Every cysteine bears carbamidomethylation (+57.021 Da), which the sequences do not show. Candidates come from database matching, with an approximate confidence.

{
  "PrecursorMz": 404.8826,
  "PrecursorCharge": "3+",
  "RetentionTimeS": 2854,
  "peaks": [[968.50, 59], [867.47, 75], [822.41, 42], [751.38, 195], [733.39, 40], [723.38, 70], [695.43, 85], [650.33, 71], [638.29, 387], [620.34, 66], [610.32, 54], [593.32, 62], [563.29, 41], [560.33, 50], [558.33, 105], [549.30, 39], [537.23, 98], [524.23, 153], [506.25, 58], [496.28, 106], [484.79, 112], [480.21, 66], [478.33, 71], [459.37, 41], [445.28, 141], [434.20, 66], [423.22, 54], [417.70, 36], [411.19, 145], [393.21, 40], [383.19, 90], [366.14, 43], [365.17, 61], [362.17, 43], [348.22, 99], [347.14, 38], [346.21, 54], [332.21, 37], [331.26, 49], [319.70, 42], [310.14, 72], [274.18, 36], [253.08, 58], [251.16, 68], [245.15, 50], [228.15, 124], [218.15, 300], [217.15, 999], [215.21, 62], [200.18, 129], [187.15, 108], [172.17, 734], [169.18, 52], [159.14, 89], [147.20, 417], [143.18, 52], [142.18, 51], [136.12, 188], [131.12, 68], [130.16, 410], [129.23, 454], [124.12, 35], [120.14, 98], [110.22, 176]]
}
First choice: MITGDHLNIAK
Confidence in the match: 99%
PTMs: none; Precursor error: -6.0 ppm; Share of listed intensity explained: 44%; Bond coverage: 8 of 10; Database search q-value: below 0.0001; From protein: Plasma membrane ATPase (AB1Y20_014485, A0AB34IDV0); Position in protein: 513-523; Precursor neutral mass: 1211.626 Da; Order not fixed by the main ion series: M1-I2, G4-D5
Annotated peaks: a2 = 217.15, y1-H2O = 129.23, y1 = 147.20, y2 = 218.15, Imm-H = 110.22, y4 = 445.28, y2-H2O = 200.18, b2-NH3 = 228.15, y9 2+ = 484.79, y5 = 558.33, y6 2+ = 348.22, y6 = 695.43, y8 = 867.47, y8 2+ = 434.20, y9 = 968.50, b3 = 346.21, b2 = 245.15, y3 = 331.26

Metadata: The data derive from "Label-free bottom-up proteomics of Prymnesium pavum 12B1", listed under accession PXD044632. Sampled organism(s): Prymnesium parvum. Experimental condition: strain: 12B1; material: lyophilized cell pellet; extract: tryptic peptides (urea/SDS lysate). enzyme=trypsin. Instrument and fragmentation method: Orbitrap Fusion, HCD. Fragments were measured at unit resolution, so match them within 0.5 m/z.